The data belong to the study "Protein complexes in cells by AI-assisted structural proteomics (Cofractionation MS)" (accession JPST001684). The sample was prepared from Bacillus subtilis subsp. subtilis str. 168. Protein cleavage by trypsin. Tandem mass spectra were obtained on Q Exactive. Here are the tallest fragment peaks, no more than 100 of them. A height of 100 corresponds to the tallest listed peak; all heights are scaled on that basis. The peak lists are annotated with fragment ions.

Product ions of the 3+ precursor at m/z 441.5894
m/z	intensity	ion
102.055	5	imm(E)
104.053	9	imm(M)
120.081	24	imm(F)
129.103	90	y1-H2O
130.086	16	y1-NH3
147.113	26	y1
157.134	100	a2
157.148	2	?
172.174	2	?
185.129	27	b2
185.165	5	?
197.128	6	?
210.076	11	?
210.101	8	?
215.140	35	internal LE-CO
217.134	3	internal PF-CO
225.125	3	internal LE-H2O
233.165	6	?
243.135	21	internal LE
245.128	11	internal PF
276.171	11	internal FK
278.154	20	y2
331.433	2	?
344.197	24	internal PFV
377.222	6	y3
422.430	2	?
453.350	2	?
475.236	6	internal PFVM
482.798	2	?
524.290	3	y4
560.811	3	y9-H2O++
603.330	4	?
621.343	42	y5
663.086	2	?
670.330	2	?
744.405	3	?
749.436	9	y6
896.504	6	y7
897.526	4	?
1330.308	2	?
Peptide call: ALELFKPFVMK (0.99)
Modified residues: none | Mass error: -0.3 ppm | Bond coverage: 8 of 10 | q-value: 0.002 | Protein match: DNA-directed RNA polymerase subunit beta' (rpoC, P37871) | Measured neutral mass: 1321.746 Da | Cleavage: one end was not made by the enzyme | Residues whose order the peaks leave open: A1-L2, E3-L4